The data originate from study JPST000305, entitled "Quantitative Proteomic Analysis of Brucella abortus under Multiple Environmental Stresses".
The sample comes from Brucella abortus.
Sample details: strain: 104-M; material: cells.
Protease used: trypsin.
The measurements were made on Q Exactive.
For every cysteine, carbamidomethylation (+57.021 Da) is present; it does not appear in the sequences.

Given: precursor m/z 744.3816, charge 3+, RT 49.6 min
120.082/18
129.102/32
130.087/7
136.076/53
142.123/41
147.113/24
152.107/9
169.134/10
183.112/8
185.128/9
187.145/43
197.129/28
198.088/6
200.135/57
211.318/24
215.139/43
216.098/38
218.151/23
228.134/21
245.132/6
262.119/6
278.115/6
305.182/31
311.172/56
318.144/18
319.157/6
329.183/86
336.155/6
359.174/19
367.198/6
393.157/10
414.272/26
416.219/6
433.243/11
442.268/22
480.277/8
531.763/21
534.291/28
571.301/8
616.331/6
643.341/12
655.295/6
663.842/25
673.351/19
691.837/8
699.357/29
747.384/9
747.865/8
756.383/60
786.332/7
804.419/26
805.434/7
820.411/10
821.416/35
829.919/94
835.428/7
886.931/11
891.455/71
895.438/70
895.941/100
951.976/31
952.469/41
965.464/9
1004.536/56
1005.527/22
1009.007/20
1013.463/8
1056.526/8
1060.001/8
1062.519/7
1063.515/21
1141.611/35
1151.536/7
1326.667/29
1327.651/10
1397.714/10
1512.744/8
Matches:
  LTNLMFNAGGAHLSGNVTQSAK (confidence 99%)
Modified residues: none
Theoretical neutral mass: 2230.1165 Da
Precursor mass error: +2.9 ppm
Share of listed intensity explained: 72%
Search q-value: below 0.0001
Residues whose order the peaks leave open: L1-T2, G9-A11, G15-V17
Ion assignments:
imm. F	120.082
y1-H2O	129.102
y1-NH3	130.087
y1	147.113
a2	187.145
b2-H2O	197.129
internal TN-H2O	198.088
b2	215.139
internal TN	216.098
y2	218.151
internal NL	228.134
internal LM	245.132
internal FN	262.119
y3	305.182
b3-H2O	311.172
b3	329.183
internal NLM	359.174
internal MFN	393.157
a4	414.272
y4-NH3	416.219
y4	433.243
b4	442.268
y5	534.291
y11^2	571.301
y6-NH3	616.331
y14^2	663.842
y15^2	699.357
y16-H2O^2	747.384
y16-NH3^2	747.865
y16^2	756.383
y8	804.419
y17-NH3^2	821.416
y17^2	829.919
y18-NH3^2	886.931
y9	891.455
y18^2	895.438
y18^2 isotope	895.941
y19^2	951.976
y10	1004.536
y20^2	1009.007
y11	1141.611
y14	1326.667
y15	1397.714